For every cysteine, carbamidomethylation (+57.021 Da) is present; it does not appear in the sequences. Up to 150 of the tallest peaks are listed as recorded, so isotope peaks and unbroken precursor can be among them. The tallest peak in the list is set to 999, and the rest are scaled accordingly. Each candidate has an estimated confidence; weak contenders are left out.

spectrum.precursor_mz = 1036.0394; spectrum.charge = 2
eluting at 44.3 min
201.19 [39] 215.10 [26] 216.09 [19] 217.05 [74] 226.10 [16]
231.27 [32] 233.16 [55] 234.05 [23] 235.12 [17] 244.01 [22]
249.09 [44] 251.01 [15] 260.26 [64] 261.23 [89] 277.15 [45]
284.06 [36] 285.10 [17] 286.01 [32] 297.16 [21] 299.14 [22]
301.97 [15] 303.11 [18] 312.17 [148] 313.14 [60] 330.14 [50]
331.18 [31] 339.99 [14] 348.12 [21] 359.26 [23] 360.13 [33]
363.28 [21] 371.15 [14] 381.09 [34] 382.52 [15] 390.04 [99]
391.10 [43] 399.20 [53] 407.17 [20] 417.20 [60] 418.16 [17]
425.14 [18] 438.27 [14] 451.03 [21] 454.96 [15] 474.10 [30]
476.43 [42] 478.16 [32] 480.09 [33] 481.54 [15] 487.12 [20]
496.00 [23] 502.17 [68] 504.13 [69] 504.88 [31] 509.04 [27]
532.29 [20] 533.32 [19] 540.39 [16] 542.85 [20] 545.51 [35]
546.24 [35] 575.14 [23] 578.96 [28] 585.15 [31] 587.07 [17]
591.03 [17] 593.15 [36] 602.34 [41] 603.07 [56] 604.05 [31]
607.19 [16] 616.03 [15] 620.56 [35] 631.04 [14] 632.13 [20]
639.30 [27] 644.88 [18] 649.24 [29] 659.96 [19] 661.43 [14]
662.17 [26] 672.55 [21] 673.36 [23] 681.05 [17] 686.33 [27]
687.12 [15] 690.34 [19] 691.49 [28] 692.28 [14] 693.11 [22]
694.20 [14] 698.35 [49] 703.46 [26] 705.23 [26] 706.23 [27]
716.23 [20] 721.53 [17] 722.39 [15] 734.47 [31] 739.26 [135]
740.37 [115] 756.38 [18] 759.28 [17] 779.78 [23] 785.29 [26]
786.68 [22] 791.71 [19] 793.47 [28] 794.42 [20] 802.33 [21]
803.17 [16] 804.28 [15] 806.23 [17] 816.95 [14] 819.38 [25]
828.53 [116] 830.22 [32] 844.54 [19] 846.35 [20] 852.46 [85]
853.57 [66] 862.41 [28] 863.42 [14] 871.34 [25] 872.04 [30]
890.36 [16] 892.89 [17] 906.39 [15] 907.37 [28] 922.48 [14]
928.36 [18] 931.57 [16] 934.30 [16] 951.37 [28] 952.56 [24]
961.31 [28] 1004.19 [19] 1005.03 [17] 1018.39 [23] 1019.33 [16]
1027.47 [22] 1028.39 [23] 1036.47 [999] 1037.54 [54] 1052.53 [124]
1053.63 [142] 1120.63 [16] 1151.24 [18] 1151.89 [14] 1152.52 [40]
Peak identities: 260.26 [y2 +LK] | 359.26 [y3 +V] | 602.34 [y5 +QD] | 739.26 [y6 +H] | 852.46 [y7 +I] | 1052.53 [y9 +TV] | 698.35 [y12^2 +ENV] | 217.05 [b2 +DT] | 330.14 [b3 +L] | 417.20 [b4 +S] | 806.23 [b7 +PYE] | 312.17 [b3-H2O] | 399.20 [b4-H2O] | 649.24 [a6] | 418.16 [b4 13C]
Rank 1: DTLSPYENVTVIHQDVLK 99%
Elemental formula: C92H147N23O31
Calculated mass: 2070.0633 Da
Precursor mass error: +0.4 ppm
Organism: Bacillus subtilis
Neutral mass: 2070.064 Da

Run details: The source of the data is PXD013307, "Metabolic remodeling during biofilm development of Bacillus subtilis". The sample is from Bacillus subtilis subsp. subtilis NCIB 3610 = ATCC 6051 = DSM 10. Conditions of this sample: strain: NCIB 3610; material: pellicle biofilm cells; time: 28 h. Peptides were generated by digestion with trypsin. Precursors were fragmented using HCD. Fragment tolerance: 0.5 m/z.